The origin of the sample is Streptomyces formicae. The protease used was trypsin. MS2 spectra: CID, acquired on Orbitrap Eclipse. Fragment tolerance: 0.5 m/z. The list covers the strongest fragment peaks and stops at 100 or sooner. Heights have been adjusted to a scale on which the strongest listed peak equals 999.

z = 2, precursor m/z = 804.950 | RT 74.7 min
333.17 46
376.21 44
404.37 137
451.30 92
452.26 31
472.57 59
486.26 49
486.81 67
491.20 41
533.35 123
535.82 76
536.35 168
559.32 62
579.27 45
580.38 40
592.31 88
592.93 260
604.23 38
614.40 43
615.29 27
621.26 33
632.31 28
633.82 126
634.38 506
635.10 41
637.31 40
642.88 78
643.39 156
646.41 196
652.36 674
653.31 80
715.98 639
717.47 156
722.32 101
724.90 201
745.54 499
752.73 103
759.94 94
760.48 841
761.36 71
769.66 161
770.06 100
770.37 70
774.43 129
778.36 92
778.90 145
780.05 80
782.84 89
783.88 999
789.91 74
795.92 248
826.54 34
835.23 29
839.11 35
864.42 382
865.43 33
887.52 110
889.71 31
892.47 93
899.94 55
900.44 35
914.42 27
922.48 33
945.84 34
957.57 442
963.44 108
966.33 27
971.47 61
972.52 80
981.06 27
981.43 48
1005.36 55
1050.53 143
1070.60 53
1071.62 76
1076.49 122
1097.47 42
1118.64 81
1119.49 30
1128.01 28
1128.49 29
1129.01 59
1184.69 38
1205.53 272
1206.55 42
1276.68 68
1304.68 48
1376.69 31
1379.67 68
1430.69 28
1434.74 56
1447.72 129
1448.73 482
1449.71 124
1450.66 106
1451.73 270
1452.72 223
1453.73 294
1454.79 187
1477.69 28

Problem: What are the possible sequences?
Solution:
  [TMTpro]-VELVPDGTFTAR (confidence 0.99)

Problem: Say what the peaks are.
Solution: a1 (376.21), b1 (404.37), b2 (533.35), b3 (646.41), y6 (652.36), y6 isotope (653.31), a4 (717.47), b4 (745.54), precursor-18^2+ (795.92), y8 (864.42), y8 isotope (865.43), b6 (957.57), y9 (963.44), y10 (1076.49), y11 (1205.53), y11 isotope (1206.55), b11 (1434.74)

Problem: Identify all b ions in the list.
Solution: b1, b2, b3, b4, b6 and b11.